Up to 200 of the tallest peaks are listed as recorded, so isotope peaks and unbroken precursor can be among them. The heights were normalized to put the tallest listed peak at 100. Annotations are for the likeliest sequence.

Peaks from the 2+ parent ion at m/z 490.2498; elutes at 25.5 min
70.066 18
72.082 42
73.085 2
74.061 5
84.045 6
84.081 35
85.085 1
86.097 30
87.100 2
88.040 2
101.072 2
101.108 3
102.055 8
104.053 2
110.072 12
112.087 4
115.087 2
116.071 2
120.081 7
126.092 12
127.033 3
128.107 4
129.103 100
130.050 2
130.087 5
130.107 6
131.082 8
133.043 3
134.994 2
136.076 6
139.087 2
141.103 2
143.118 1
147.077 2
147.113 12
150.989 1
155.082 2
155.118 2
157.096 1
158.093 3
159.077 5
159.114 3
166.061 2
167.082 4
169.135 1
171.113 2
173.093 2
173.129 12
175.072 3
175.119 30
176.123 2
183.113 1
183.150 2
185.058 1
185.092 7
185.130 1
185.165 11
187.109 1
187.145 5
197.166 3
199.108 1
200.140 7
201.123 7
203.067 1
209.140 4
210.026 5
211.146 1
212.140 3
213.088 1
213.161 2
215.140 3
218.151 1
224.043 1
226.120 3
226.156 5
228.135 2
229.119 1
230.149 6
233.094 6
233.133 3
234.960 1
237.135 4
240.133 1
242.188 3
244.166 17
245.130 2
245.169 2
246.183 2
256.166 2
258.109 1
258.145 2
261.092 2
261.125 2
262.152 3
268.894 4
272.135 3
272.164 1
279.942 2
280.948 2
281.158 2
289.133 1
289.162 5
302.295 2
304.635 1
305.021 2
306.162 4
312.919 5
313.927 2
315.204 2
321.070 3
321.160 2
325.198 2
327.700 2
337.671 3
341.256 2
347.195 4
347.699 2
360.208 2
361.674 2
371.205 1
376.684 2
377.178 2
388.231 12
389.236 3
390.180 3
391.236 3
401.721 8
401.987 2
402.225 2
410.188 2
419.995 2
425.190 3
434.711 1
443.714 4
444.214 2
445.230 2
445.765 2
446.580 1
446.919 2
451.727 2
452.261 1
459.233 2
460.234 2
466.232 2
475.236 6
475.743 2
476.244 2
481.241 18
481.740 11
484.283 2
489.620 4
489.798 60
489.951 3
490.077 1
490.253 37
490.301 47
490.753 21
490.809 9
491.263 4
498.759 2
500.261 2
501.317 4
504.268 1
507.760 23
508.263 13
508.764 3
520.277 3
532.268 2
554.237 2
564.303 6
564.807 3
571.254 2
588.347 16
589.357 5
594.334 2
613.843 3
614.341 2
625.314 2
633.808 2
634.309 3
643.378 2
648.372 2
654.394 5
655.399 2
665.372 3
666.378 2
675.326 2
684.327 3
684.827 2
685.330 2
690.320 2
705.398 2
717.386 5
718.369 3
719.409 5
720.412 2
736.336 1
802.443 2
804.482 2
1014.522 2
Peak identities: imm(P) = 70.07, imm(E-18) = 84.05, imm(K-17) = 84.08, imm(K-17) isotope = 85.09, imm(K) = 101.11, a1 = 102.06, imm(M) = 104.05, imm(F) = 120.08, y1-18 = 129.10, y1-17 = 130.09, y1-18 isotope = 130.11, y1 = 147.11, y2-18 = 226.16, a2 = 233.09, y2 = 244.17, y2 isotope = 245.17, b2 = 261.09, y6^2+ = 360.21, y3 = 391.24, parent-18^2+ = 481.24, parent-18^2+ isotope = 481.74, parent^2+ = 490.25, parent^2+ isotope = 490.75, y4 = 520.28, b5-18 = 571.25, y5 = 648.37, y6 = 719.41, y6 isotope = 720.41, b6 = 736.34
Rank 1: EMAKEFPK (confidence 0.99)
Chemical formula: C44H70N10O13S
Calculated mass: 978.4845 Da
Precursor mass error: +0.6 ppm
Backbone bonds with an ion: 6 of 7
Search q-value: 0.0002
Protein match: Thioredoxin domain-containing protein (Esi_0118_0045, D7FI80)
Protein positions: 178-185
Organism: Ectocarpus siliculosus
Precursor neutral mass: 978.485 Da
Order taken from the database: E1-M2

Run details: The specimen is from Ectocarpus siliculosus. Sample conditions: strain: Ec32; material: histones from isolated nuclei; extract: acid-extracted histones, SDS-PAGE gel band, protease digest. Digestion was done with trypsin. MS2 spectra: HCD, acquired on Q Exactive HF-X.